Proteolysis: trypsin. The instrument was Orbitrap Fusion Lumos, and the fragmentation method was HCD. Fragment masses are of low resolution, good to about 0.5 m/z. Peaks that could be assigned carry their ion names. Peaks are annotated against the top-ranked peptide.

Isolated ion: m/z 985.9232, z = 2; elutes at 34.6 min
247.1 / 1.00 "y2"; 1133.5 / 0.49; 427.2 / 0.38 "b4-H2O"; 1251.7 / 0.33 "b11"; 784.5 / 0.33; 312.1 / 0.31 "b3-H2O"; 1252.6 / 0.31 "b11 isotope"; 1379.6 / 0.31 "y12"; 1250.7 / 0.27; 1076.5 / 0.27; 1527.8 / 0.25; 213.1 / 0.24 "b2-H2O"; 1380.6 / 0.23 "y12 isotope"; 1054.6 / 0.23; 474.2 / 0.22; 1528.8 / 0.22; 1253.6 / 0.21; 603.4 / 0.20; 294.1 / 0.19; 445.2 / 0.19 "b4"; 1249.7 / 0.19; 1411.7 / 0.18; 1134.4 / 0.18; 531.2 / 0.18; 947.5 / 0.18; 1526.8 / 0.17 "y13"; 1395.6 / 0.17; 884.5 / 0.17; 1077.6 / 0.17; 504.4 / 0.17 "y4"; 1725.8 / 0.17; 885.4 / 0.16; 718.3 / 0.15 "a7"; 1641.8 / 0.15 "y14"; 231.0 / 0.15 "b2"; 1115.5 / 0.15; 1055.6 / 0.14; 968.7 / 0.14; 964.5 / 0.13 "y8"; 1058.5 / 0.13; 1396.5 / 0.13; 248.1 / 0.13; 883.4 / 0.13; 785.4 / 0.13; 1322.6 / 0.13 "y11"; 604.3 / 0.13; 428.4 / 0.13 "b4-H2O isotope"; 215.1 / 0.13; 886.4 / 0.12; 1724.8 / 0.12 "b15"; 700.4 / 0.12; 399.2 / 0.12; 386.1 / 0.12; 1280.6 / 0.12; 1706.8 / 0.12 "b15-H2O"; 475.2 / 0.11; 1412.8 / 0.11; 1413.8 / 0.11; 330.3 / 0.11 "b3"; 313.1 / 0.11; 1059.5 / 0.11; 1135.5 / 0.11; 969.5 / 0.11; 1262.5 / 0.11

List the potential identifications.
ETVDFGPNFDESEKEPM, very high